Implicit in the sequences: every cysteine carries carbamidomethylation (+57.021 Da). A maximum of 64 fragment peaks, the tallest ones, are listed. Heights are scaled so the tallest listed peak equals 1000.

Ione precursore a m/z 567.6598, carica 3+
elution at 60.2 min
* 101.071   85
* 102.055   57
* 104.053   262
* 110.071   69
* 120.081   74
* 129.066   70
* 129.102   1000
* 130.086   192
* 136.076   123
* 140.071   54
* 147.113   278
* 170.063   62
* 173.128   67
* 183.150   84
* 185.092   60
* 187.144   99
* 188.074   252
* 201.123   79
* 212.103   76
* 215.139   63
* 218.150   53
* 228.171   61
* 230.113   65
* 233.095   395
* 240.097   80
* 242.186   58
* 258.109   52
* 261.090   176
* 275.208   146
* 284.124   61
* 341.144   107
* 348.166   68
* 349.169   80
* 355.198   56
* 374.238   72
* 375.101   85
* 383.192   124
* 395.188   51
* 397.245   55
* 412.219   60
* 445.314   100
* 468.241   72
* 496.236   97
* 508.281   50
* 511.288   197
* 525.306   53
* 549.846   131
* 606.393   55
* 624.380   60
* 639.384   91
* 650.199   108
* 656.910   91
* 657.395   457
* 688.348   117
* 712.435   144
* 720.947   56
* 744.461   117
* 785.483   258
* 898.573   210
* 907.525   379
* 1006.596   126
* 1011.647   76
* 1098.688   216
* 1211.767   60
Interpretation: MEQTLSIIKPDAVKK [99%]
Mods: none | Formula: C75H133N19O23S | Monoisotopic mass: 1699.9542 Da | Protein match: Nucleoside diphosphate kinase (ndk, A0AAI8MPC8) | Species: Helicobacter cinaedi | Precursor neutral mass: 1699.958 Da | Stretches of unproven order: M1-E2, P10-D11, A12-V13
Explained peaks: 147.113 y1, 275.208 y2, 445.314 y4, 657.395 y6, 785.483 y7, 898.573 y8, 1011.647 y9, 1098.688 y10, 549.846 y10^2+, 1211.767 y11, 606.393 y11^2+, 656.910 y12^2+, 720.947 y13^2+, 261.090 b2, 129.102 y1-H2O, 130.086 y1-NH3, 639.384 y6-H2O, 712.435 y13-NH3^2+, 233.095 a2, 173.128 int. LS-CO, 187.144 int. TL-CO, 201.123 int. LS, 212.103 int. QT-H2O, 215.139 int. TL, 228.171 int. VK, 230.113 int. QT, 240.097 int. EQ-H2O, 242.186 int. IK, 258.109 int. EQ, 284.124 int. PDA, 383.192 int. PDAV, 412.219 int. KPDA, 511.288 int. PDAVK, 101.071 Q immonium, 102.055 E immonium, 104.053 M immonium

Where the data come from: Source organism: Helicobacter cinaedi CCUG 18818 = ATCC BAA-847. Conditions of this sample: strain: ATCC BAA-847. The digesting enzyme was trypsin. Measurements were performed with Q Exactive HF as the instrument.